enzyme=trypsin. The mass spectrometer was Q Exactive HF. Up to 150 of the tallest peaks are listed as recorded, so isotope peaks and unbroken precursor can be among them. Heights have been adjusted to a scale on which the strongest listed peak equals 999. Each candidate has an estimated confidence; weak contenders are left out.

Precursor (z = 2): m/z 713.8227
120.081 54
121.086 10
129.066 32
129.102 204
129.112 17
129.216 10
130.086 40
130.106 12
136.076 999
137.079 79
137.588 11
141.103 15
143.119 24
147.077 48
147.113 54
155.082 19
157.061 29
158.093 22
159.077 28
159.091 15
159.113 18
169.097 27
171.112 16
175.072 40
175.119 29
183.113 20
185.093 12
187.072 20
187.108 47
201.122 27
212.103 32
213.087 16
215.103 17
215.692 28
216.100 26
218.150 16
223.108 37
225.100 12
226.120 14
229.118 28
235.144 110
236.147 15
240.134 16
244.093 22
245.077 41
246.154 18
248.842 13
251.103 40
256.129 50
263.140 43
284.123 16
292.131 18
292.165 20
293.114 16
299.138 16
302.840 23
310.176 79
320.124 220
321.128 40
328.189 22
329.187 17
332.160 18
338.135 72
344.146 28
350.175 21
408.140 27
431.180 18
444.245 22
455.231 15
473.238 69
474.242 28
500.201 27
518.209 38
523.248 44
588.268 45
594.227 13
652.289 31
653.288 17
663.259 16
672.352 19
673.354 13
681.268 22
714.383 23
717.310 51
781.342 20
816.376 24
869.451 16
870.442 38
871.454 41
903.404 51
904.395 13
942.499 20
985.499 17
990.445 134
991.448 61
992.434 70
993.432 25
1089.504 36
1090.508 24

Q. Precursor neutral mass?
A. It comes to 1425.631 Da, via (m/z − 1.00728) × 2.

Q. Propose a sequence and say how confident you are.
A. SSYVSSVEDYYK - 0.99

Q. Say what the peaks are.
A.
- y_1+, 147.113
- y_2+, 310.176
- y_3+, 473.238
- y_4+, 588.268
- y_5+, 717.310
- y_6+, 816.376
- y_7+, 903.404
- y_8+, 990.445
- y_9+, 1089.504
- b_2+, 175.072
- b_3+, 338.135
- y_1-H2O+, 129.102
- y_1-NH3+, 130.086
- y_2-H2O+, 292.165
- y_3-H2O+, 455.231
- b_2-H2O+, 157.061
- b_3-H2O+, 320.124
- a_2+, 147.077
- internal VS-CO, 159.113
- internal VS-H2O, 169.097
- internal VS, 187.108
- internal VE-CO, 201.122
- internal SY-CO, 223.108
- internal VE, 229.118
- internal YV-CO, 235.144
- internal ED, 245.077
- internal SY, 251.103
- internal YV, 263.140
- internal VED, 344.146
- internal EDY, 408.140
- internal SVED, 431.180
- Imm-Y, 136.076
- Imm-Y isotope, 137.079
- internal YV-CO isotope, 236.147
- b_3-H2O+ isotope, 321.128
- y_3+ isotope, 474.242
- y_8+ isotope, 991.448
- y_9+ isotope, 1090.508

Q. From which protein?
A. Cell surface glycoprotein 1 (ALT_5444, A0AAN4TBB7, Aspergillus lentulus), residues 307 to 318; it is shared, with other genes numbering 2.

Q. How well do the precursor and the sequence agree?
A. Error in ppm: +0.6 (calculated m/z 713.8223).

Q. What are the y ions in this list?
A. y1, y2, y3, y4, y5, y6, y7, y8 and y9.

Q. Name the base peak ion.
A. Peak m/z 136.076 -> Imm-Y: the immonium ion of tyrosine.